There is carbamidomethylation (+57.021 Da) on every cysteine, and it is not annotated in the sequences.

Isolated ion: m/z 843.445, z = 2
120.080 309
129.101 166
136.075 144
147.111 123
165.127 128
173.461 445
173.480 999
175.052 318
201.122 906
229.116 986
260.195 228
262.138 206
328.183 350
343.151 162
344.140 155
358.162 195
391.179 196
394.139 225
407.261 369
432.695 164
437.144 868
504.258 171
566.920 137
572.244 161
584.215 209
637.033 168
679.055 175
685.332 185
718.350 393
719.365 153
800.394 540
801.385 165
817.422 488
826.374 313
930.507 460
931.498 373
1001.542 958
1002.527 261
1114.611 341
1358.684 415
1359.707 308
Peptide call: DLVDELALVDVIEDK (99%)
Formula: C74H124N16O28 | Calculated monoisotopic mass: 1684.8771 Da | Bonds covered: 11 of 14 | Protein match: L-lactate dehydrogenase (ROHU_014609, A0A498NSK2) | Protein positions: 105-119 | Protein's organism: Labeo rohita | Measured neutral mass: 1684.875 Da | Residues whose order the peaks leave open: D1-L2, D4-E5, D10-V11
Annotated peaks:
y1-H2O+: 129.10
y1+: 147.11
a2+: 201.12
b2+: 229.12
y2+: 262.14
b3+: 328.18
internal-VDE: 344.14
y3+: 391.18
y4+: 504.26
b5+: 572.24
b6+: 685.33
y6+: 718.35
y7-NH3+: 800.39
y7+: 817.42
y8+: 930.51
y9+: 1001.54
y12+: 1358.68

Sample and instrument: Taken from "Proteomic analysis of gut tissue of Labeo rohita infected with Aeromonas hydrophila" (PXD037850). The sample material stems from Labeo rohita. The sample: material: intestine tissue; treatment: vehicle (PBS injection); time: 48 hours post infection. Digestion: trypsin. Fragmentation was carried out by HCD, with Orbitrap Fusion as the instrument.